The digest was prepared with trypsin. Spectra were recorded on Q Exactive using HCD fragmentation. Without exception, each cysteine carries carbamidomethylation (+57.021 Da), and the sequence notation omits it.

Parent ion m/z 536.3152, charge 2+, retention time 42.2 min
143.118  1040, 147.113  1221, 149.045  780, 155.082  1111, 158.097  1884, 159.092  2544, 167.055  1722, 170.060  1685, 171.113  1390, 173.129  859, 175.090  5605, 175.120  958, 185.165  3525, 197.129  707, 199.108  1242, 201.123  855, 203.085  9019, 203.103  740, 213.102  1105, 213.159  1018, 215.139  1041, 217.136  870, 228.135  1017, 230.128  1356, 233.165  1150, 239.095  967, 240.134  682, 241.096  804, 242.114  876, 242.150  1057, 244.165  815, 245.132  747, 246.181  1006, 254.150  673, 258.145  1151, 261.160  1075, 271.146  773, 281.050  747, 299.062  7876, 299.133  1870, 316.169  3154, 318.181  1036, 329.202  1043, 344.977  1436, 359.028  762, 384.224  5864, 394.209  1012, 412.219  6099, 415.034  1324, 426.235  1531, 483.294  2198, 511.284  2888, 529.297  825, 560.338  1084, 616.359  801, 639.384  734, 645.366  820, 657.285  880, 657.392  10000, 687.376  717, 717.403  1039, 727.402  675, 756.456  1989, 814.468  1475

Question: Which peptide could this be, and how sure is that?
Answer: AMIVPGSGLVK
Estimated confidence: very high

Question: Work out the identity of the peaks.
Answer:
* 147.113 = y1
* 246.181 = y2
* 560.338 = y6
* 657.392 = y7
* 329.202 = y7++
* 756.456 = y8
* 203.085 = b2
* 316.169 = b3
* 639.384 = y7-H2O
* 175.090 = a2
* 240.134 = internal SGL-H2O
* 242.114 = internal PGS
* 254.150 = internal VPG
* 258.145 = internal SGL
* 299.133 = internal PGSG
* 412.219 = internal PGSGL
* 511.284 = internal PGSGLV

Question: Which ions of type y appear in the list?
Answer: y1, y2, y6, y7 and y8.

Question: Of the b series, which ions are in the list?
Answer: b2 and b3.

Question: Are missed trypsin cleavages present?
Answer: There are none.